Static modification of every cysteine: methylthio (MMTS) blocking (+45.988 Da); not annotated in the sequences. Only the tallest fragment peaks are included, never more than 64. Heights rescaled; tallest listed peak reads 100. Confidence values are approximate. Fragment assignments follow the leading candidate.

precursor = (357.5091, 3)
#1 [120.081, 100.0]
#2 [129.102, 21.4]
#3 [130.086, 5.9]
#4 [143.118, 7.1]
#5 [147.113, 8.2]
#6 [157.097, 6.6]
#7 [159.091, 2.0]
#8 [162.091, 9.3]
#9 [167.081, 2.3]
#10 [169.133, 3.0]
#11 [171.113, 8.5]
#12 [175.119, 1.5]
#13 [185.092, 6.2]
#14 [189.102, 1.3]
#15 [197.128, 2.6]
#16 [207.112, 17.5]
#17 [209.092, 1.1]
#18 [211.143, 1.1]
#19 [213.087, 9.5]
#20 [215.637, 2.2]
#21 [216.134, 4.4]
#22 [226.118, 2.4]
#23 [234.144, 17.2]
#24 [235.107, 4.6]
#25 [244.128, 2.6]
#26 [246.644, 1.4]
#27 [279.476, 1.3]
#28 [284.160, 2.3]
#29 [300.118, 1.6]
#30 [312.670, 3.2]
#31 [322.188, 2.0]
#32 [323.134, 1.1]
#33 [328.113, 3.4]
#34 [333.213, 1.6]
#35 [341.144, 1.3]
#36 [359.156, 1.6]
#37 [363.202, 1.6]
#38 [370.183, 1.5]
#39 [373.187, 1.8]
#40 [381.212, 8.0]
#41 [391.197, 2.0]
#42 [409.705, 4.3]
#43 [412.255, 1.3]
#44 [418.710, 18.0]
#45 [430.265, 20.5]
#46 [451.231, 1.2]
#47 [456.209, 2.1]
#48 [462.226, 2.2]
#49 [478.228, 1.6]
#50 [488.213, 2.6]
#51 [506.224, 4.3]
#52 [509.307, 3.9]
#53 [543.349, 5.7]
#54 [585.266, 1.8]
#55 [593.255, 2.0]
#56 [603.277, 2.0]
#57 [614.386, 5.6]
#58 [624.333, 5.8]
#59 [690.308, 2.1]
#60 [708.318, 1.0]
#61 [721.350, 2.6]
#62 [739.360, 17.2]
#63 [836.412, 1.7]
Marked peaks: y1 +K at 147.113; y2 +S at 234.144; y3 +F at 381.212; y4 +K at 509.307; y5 +D at 624.333; y5++ at 312.670; y6 +D at 739.360; y6++ at 370.183; y7 +P at 836.412; y7++ at 418.710; y7+++ at 279.476; y8++ +S at 462.226; b2 +FS at 235.107; b6 at 690.308; y1-H2O at 129.102; y1-NH3 at 130.086; y2-H2O at 216.134; y3-H2O at 363.202; y4-NH3++ at 246.644; y6-H2O at 721.350; y7-H2O++ at 409.705; a2 at 207.112; internal SP-CO at 157.097; internal SP-H2O at 167.081; internal SP at 185.092; internal PD at 213.087; internal DK at 244.128; internal SPD at 300.118; internal PDD at 328.113; internal DDK at 359.156; internal DKF at 391.197; internal PDDK at 456.209; internal DKFS at 478.228; internal DDKF at 506.224; internal PDDKF at 603.277; immonium F at 120.081
Rank 1: FSPDDKFSK
ID confidence: 99%
Elemental formula: C49H71N11O16
Monoisotopic mass: 1069.5080 Da
Mass error: -2.4 ppm
Explained intensity: 76%
Cleavages seen: 8 of 8
From protein: Nucleolar protein 10 (MARPO_0081s0079, A0A2R6WKJ1)
Residues: 35-43
Precursor neutral mass: 1069.505 Da
Residues the ladder does not order: none

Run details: Species of origin: Marchantia polymorpha. Protein digestion was performed with trypsin. Run on Orbitrap Exploris 480, fragmented with HCD.